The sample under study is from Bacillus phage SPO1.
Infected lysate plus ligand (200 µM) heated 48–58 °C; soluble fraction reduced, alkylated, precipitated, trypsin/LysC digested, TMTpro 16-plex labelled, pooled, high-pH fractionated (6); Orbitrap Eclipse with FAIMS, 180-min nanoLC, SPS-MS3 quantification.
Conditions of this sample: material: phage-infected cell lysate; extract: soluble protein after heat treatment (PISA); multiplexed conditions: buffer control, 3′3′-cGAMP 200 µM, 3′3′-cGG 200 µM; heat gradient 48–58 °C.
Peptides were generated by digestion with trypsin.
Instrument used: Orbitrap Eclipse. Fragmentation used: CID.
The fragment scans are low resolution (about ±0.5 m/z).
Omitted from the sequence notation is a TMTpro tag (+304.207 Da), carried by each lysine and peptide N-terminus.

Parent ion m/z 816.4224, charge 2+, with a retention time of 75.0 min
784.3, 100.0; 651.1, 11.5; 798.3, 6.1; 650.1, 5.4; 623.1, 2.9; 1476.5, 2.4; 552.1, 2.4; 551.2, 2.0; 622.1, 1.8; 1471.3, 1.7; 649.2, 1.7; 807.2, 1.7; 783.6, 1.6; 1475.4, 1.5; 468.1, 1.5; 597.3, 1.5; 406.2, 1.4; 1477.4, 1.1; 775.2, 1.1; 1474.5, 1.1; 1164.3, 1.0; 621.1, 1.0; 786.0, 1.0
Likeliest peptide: YEM[Oxidation]SGALSGLQR
Confidence: tentative
Annotation: [(784.3, "y(8)-17"), (597.3, "b(2)")]